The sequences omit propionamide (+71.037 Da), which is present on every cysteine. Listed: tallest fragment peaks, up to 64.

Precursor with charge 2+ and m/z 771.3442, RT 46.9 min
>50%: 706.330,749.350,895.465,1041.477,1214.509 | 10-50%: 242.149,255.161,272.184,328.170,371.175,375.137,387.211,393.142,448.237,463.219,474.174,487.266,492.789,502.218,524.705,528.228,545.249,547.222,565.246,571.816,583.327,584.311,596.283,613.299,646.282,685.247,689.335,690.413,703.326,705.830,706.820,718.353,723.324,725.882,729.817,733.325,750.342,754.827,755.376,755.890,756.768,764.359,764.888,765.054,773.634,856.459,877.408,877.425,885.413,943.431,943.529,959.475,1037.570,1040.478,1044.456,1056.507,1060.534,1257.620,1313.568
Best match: MPVCYQCLEEGK
Reliability: near certain, 99%
Mods: only the fixed ones; Formula: C65H104N16O21S3; Calculated monoisotopic mass: 1540.6724 Da; Explained intensity: 20%; Observed mass: 1540.674 Da
Fragment matches: 328.170: b3 | 502.218: b4 | 705.830: y11(2+) | 749.350: y6 | 877.408: y7 | 1040.478: y8 | 1214.509: y9 | 1313.568: y10

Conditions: The sample comes from Homo sapiens. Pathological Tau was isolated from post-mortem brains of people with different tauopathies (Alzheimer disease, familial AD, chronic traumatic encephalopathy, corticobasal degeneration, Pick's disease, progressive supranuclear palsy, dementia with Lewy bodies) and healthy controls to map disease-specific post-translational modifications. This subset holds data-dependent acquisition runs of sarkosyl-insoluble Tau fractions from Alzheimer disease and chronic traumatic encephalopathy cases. Experimental condition: material: cerebral cortex; clinical group: chronic traumatic encephalopathy; extract: sarkosyl-insoluble fraction. Protease used: trypsin. Recorded on timsTOF Pro.